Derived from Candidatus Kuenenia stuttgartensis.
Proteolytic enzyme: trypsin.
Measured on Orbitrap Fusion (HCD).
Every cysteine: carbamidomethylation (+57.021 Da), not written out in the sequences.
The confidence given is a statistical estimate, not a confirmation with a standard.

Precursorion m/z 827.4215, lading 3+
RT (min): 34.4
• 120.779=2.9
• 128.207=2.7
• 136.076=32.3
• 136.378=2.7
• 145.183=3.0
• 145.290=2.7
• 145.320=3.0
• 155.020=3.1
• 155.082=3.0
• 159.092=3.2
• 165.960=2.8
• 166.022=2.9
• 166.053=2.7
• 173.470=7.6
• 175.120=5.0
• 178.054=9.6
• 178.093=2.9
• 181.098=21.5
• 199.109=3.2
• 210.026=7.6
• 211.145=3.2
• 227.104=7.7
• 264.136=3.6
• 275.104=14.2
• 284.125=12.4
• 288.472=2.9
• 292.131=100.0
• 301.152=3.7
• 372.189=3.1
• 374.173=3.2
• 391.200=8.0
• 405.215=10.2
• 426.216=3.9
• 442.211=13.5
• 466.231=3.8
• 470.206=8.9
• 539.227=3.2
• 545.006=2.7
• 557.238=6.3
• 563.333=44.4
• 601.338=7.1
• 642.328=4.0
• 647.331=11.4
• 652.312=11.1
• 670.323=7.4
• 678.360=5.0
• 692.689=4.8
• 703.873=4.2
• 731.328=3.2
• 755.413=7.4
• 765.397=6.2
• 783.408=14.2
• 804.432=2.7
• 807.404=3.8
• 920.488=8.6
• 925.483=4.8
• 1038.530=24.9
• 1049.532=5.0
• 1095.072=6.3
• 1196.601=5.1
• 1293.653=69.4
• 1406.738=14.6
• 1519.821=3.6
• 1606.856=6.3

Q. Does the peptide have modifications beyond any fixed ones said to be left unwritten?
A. Negative.

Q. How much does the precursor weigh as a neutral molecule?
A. In daltons, 2479.243, from (m/z − 1.00728) × 3.

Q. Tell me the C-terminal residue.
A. Arginine, i.e. R.

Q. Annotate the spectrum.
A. 175.120 -> y1 +R | 563.333 -> y4 +PYK | 678.360 -> y5 +D | 807.404 -> y6 +E | 920.488 -> y7 +L | 1049.532 -> y8 +E | 1196.601 -> y9 +F | 1293.653 -> y10 +P | 647.331 -> y10^2 | 1406.738 -> y11 +L | 703.873 -> y11^2 | 1519.821 -> y12 +I | 1606.856 -> y13 +S | 925.483 -> y15^2 +GW | 1038.530 -> y17^2 +PE | 692.689 -> y17^3 | 1095.072 -> y18^2 +I | 292.131 -> b2 +YQ | 405.215 -> b3 +I | 275.104 -> b2-NH3 | 670.323 -> b6-H2O | 264.136 -> a2 | 199.109 -> internal-PE-CO | 211.145 -> internal-IP | 227.104 -> internal-PE | 284.125 -> internal-PEG | 374.173 -> internal-PFE | 470.206 -> internal-PEGW | 557.238 -> internal-PEGWS | 731.328 -> internal-PFELED | 136.076 -> imm. Y | 159.092 -> imm. W

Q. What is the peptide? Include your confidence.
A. YQIPEGWSILPFELEDPYKR
ID confidence: high, 99%